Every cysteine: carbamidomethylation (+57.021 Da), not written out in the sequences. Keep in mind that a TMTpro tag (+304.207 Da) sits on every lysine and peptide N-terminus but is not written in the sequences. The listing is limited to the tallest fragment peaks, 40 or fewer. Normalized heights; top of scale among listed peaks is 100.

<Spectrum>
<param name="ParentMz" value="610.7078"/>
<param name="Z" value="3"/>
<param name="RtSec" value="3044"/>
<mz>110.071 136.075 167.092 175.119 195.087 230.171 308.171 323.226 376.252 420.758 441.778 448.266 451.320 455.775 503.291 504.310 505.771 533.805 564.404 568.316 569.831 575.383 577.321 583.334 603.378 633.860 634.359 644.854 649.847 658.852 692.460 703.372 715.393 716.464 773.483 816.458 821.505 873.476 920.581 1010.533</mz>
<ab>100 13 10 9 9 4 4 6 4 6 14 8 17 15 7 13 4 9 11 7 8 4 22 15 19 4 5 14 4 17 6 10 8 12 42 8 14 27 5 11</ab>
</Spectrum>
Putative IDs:
* AQVLGHVEQLK: near certain
Molecular formula: C70[13C]14H142N18[15N]4O22
Explained intensity: 58%
Bonds covered: 10 of 10
From protein: Pleckstrin homology-like domain family B member 1 (PHLDB1, Q86UU1)
Protein positions: 721-731
Taxon: Homo sapiens
Order taken from the database: none
Interpreted peaks: Imm-H (110.071), int. GH-CO (167.092), int. GH (195.087), int. LGH (308.171), b1 (376.252), y1 (451.320), b6^2+ (455.775), b2 (504.310), y2 (564.404), b8^2+ (569.831), a3 (575.383), b3 (603.378), b9^2+ (633.860), b9^2+ isotope (634.359), y3 (692.460), b4 (716.464), b5 (773.483), y4 (821.505), y5 (920.581)

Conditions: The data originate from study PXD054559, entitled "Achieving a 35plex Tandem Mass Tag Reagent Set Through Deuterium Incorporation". Material from Homo sapiens was analysed. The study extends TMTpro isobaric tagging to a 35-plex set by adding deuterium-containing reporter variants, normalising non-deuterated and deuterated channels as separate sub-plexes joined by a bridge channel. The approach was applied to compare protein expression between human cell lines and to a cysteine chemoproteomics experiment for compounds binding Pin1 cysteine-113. The protease here was trypsin. The fragmentation method was HCD.